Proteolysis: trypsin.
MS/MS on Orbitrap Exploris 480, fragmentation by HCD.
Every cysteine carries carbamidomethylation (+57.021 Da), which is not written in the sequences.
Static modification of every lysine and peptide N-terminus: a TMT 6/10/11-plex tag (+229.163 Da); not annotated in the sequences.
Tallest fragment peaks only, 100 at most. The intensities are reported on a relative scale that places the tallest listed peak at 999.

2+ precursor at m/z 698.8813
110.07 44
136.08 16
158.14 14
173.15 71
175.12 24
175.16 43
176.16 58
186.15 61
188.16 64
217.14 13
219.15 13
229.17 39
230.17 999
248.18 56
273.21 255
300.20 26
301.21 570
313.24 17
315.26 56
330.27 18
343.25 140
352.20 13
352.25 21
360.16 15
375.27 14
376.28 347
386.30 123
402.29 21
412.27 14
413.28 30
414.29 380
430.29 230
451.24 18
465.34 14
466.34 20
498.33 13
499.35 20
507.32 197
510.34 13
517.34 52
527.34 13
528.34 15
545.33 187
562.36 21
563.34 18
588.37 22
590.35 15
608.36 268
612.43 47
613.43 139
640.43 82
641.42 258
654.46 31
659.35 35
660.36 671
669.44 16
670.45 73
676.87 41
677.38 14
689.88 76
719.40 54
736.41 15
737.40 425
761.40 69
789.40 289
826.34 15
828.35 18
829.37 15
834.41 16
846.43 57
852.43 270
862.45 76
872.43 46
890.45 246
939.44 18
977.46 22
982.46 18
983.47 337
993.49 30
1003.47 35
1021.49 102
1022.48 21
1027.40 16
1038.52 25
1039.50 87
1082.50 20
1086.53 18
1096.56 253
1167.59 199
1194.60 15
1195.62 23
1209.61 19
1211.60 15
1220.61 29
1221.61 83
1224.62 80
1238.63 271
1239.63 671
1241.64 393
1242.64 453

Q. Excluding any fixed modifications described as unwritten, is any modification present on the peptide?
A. None to report.

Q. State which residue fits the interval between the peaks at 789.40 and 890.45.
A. The distance between the peaks is 101.05, which fits the residue mass of threonine (T), 101.05.

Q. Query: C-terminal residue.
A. Lysine, i.e. K.

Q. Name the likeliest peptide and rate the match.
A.
#1 ALMDETMK - 0.99

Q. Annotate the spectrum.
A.
230.17: whole tag
273.21: a1
301.21: b1
360.16: int LMD
376.28: y1
386.30: a2
414.29: b2
507.32: y2
517.34: a3
545.33: b3
590.35: y3-H2O
608.36: y3
660.36: b4
689.88: precursor-H2O²⁺
719.40: y4-H2O
737.40: y4
761.40: a5
789.40: b5
852.43: y5
862.45: a6
872.43: b6-H2O
890.45: b6
983.47: y6
993.49: a7
1003.47: b7-H2O
1021.49: b7
1096.56: y7

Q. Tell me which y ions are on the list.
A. y1, y2, y3, y4, y5, y6 and y7.

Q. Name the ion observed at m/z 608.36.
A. The ion y3 accounts for m/z 608.36: the last 3 residues (TMK), charge 1+.